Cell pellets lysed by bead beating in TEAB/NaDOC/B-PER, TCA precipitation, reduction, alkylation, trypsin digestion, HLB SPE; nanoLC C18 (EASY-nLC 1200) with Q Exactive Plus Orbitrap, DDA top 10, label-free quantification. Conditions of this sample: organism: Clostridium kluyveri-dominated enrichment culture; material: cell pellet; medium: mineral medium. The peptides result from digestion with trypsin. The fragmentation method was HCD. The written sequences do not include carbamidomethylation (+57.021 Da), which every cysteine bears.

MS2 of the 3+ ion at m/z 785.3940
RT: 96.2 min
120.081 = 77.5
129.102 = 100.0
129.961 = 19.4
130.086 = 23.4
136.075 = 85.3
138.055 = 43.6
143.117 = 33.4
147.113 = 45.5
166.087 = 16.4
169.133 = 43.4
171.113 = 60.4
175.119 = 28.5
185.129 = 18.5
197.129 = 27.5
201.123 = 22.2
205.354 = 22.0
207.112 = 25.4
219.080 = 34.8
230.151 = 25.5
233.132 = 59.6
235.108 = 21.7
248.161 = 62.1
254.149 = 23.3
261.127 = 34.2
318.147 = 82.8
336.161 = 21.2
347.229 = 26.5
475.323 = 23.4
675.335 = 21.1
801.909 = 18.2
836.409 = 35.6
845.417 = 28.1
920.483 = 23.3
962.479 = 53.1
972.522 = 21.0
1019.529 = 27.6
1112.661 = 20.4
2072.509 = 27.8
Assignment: VAM(ox)LSFSTMGSASHELVDKVTK (confidence 0.90)
Molecular formula: C101H168N26O34S2
Monoisotopic mass: 2353.1658 Da
Precursor mass error: -2.4 ppm
Matched intensity: 64%
Bond coverage: 9 of 21
Neutral mass: 2353.160 Da
Order not fixed by the main ion series: V1-A2, S5-F6, T8-D18
Fragment ions:
  120.081 immonium F
  129.102 y1-H2O
  130.086 y1-NH3
  143.117 a2
  147.113 y1
  171.113 b2
  201.123 internal LS
  207.112 internal SF-CO
  219.080 internal AM(ox)
  230.151 y2-H2O
  233.132 internal M(ox)L-CO
  235.108 internal SF
  248.161 y2
  254.149 b3-CH4SO
  261.127 internal M(ox)L
  318.147 b3
  347.229 y3
  475.323 y4
  801.909 y15++
  845.417 y16++
  962.479 y18++